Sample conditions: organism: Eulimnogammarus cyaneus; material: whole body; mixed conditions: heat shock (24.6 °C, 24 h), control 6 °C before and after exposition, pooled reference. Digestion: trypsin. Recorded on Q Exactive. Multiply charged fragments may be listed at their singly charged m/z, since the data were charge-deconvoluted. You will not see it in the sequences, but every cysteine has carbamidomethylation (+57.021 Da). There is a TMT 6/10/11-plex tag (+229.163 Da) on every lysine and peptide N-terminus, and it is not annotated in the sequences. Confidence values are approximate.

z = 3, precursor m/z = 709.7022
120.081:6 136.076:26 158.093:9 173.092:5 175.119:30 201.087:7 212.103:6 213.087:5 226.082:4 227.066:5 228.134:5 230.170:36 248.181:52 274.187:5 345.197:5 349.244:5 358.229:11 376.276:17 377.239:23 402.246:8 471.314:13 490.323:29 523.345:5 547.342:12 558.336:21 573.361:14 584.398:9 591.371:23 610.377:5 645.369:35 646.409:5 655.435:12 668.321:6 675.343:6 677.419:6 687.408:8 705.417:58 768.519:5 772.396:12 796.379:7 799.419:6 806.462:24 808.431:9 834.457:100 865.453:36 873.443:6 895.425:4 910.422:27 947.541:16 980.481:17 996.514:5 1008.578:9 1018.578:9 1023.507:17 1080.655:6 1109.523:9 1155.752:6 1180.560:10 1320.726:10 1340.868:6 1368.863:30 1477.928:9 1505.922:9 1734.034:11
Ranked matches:
1. FLTNELAEDGYSGVQVR, confident
Modified residues: only the fixed ones
Calculated mass: 2126.0847 Da
Precursor mass error: +0.0 ppm
Explained intensity: 62%
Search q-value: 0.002
Stretches of unproven order: G13-V14
Fragment matches: {"120.081": "immonium F", "136.076": "immonium Y", "158.093": "y1-NH3", "173.092": "internal AE-CO", "175.119": "y1", "201.087": "internal AE", "228.134": "internal VQ", "230.170": "cleaved tag", "274.187": "y2", "349.244": "a1", "377.239": "b1", "402.246": "y3", "490.323": "b2", "558.336": "y5", "573.361": "b3-H2O", "591.371": "b3", "645.369": "y6", "677.419": "a4", "687.408": "b4-H2O", "705.417": "b4", "806.462": "a5", "808.431": "y7", "834.457": "b5", "865.453": "y8", "947.541": "b6", "980.481": "y9", "1018.578": "b7", "1109.523": "y10", "1180.560": "y11"}